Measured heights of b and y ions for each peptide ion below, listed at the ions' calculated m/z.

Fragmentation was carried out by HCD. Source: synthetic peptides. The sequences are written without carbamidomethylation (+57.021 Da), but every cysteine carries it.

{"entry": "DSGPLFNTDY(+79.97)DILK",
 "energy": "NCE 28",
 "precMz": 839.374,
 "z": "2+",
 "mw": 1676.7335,
 "mz_values": [147.113, 260.197, 357.140, 373.281, 470.225, 617.293, 709.834, 731.338, 738.345, 846.365, 947.412, 1061.455, 1208.523, 1321.608],
 "intensity_values": [14, 7, 8, 5, 21, 20, 46, 6, 22, 8, 38, 100, 80, 13],
 "ion": ["y1", "y2", "b4", "y3", "b5", "b6", "y11 2+", "y5", "y12 2+", "y6", "y7", "y8", "y9", "y10"]}

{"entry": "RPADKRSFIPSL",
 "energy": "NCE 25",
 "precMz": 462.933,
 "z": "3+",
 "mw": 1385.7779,
 "mz_values": [132.102, 219.134, 316.187, 410.240, 440.225, 474.287, 479.764, 536.307, 584.833, 628.349],
 "intensity_values": [15, 2, 25, 3, 14, 5, 7, 100, 1, 63],
 "ion": ["y1", "y2", "y3", "y7 2+", "b4", "y8 2+", "b8 2+", "b9 2+", "b10 2+", "b11 2+"]}

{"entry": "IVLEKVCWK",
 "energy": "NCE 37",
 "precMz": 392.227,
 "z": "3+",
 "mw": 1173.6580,
 "mz_values": [147.113, 213.160, 333.192, 360.697, 425.218, 481.760, 493.223, 592.291, 720.386, 849.429, 962.513],
 "intensity_values": [26, 24, 54, 8, 3, 5, 100, 58, 41, 31, 5],
 "ion": ["y1", "b2", "y2", "y5 2+", "y6 2+", "y7 2+", "y3", "y4", "y5", "y6", "y7"]}

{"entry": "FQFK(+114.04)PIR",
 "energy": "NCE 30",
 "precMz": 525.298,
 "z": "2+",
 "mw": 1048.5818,
 "mz_values": [175.119, 276.134, 288.203, 314.200, 385.256, 387.735, 423.203, 451.764, 627.394, 665.341, 774.462, 902.521],
 "intensity_values": [10, 37, 3, 1, 36, 11, 4, 3, 24, 3, 100, 6],
 "ion": ["y1", "b2", "y2", "y4 2+", "y3", "y5 2+", "b3", "y6 2+", "y4", "b4", "y5", "y6"]}

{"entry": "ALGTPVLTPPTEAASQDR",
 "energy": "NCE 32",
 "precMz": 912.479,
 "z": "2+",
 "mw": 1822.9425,
 "mz_values": [175.119, 185.128, 242.150, 343.198, 487.731, 505.237, 536.257, 539.319, 576.274, 586.781, 647.311, 652.403, 741.383, 753.451, 776.353, 877.401, 974.454, 1071.506, 1172.554, 1285.638, 1384.707, 1481.759],
 "intensity_values": [3, 9, 6, 7, 2, 2, 25, 4, 2, 1, 5, 2, 4, 2, 1, 1, 9, 100, 31, 17, 4, 21],
 "ion": ["y1", "b2", "b3", "b4", "y9 2+", "y4", "y10 2+", "b6", "y5", "y11 2+", "y6", "b7", "y14 2+", "b8", "y7", "y8", "y9", "y10", "y11", "y12", "y13", "y14"]}

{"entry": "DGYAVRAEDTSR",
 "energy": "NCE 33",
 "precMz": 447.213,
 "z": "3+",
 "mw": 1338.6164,
 "mz_values": [173.056, 175.119, 262.151, 336.119, 363.199, 417.707, 467.241, 478.226, 502.760, 584.291, 607.268, 612.802, 678.305],
 "intensity_values": [5, 7, 2, 3, 20, 8, 32, 4, 100, 18, 1, 7, 5],
 "ion": ["b2", "y1", "y2", "b3", "y3", "y7 2+", "y8 2+", "y4", "y9 2+", "y10 2+", "y5", "y11 2+", "y6"]}

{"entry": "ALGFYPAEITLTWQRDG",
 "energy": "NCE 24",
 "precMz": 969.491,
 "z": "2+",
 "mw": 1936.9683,
 "mz_values": [185.128, 242.150, 347.167, 389.218, 475.226, 552.282, 649.334, 661.305, 693.854, 720.372, 762.353, 775.386, 849.414, 874.462, 875.437, 877.431, 933.973, 962.498, 976.485, 1063.546, 1089.569, 1176.630, 1218.611, 1289.648, 1386.701, 1549.765],
 "intensity_values": [4, 8, 4, 17, 5, 21, 2, 9, 22, 2, 15, 25, 6, 2, 6, 4, 2, 5, 17, 3, 10, 2, 8, 6, 100, 11],
 "ion": ["b2", "b3", "y3", "b4", "y4", "b5", "b6", "y5", "y12 2+", "b7", "y6", "y13 2+", "b8", "b15 2+", "y7", "y15 2+", "y16 2+", "b9", "y8", "b10", "y9", "b11", "y10", "y11", "y12", "y13"]}

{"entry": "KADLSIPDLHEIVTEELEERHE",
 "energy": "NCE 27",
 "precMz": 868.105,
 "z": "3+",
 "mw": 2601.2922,
 "mz_values": [148.060, 200.139, 428.250, 545.798, 610.320, 628.366, 666.862, 716.396, 756.862, 812.390, 840.446, 881.934, 895.962, 941.432, 987.974, 1088.032, 1144.574, 1159.597, 1171.523, 1237.606, 1270.591],
 "intensity_values": [63, 12, 25, 25, 88, 38, 50, 25, 12, 12, 50, 38, 12, 12, 100, 25, 12, 12, 50, 25, 25],
 "ion": ["y1", "b2", "b4", "b10 2+", "b11 2+", "b6", "b12 2+", "b13 2+", "y12 2+", "y6", "b8", "y14 2+", "b16 2+", "y7", "y16 2+", "y18 2+", "y19 2+", "b20 2+", "y9", "y21 2+", "y10"]}

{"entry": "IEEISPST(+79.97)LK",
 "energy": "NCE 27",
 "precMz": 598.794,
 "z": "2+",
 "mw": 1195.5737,
 "mz_values": [147.113, 243.134, 260.197, 313.151, 356.667, 372.177, 413.210, 485.261, 528.243, 542.252, 572.293, 625.296, 712.328, 825.412, 954.454, 1083.497],
 "intensity_values": [6, 100, 4, 5, 5, 64, 2, 7, 4, 2, 3, 52, 78, 48, 57, 21],
 "ion": ["y1", "b2", "y2", "y5 2+", "y6 2+", "b3", "y7 2+", "b4", "y4", "y9 2+", "b5", "y5", "y6", "y7", "y8", "y9"]}